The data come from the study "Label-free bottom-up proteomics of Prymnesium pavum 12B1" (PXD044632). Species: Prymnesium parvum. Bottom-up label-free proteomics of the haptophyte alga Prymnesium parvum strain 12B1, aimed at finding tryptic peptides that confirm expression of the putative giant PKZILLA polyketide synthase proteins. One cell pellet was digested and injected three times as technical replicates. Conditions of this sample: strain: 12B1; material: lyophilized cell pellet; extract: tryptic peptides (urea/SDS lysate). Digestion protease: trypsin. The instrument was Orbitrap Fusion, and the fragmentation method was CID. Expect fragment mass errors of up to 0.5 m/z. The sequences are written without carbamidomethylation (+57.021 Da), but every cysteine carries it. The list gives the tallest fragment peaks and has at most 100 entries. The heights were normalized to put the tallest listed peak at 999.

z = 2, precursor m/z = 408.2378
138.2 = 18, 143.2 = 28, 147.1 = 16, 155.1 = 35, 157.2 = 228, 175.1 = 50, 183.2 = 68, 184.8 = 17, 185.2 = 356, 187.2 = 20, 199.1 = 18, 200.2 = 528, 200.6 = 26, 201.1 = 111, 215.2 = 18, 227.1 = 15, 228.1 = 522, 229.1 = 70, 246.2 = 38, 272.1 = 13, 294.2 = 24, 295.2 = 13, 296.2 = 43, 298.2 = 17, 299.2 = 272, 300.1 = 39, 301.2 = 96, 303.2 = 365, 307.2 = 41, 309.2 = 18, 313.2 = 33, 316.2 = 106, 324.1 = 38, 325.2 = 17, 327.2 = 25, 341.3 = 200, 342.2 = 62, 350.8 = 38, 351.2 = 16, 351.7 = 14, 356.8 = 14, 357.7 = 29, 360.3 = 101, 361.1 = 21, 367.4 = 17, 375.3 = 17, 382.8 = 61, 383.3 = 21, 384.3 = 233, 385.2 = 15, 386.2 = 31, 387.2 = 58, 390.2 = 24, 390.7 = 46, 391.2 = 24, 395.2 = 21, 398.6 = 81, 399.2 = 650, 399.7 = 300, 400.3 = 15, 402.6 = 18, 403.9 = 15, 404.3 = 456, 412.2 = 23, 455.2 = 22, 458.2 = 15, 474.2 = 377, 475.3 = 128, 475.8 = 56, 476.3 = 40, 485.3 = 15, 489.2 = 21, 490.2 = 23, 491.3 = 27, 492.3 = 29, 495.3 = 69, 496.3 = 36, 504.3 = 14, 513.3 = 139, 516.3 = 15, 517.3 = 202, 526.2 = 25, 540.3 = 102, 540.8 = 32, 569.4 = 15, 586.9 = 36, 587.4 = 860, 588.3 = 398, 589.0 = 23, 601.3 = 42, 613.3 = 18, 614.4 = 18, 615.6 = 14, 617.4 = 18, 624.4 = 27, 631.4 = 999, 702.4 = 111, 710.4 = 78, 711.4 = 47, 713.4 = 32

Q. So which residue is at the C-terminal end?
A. It is arginine (R).

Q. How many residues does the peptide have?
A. 8 residues long.

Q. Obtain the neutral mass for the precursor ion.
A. Multiplying (m/z − 1.00728) by 2 gives a neutral mass of 814.461 Da.

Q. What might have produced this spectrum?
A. LANLTGAR (99%)

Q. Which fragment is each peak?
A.
* 175.1 = y1
* 246.2 = y2
* 303.2 = y3
* 404.3 = y4
* 517.3 = y5
* 631.4 = y6
* 316.2 = y6^2
* 702.4 = y7
* 185.2 = b2
* 299.2 = b3
* 513.3 = b5
* 228.1 = y2-H2O
* 386.2 = y4-H2O
* 387.2 = y4-NH3
* 395.2 = b4-NH3
* 495.3 = b5-H2O
* 624.4 = b7-NH3
* 384.3 = a4
* 157.2 = a2 or y1-H2O
* 399.2 = prec-H2O^2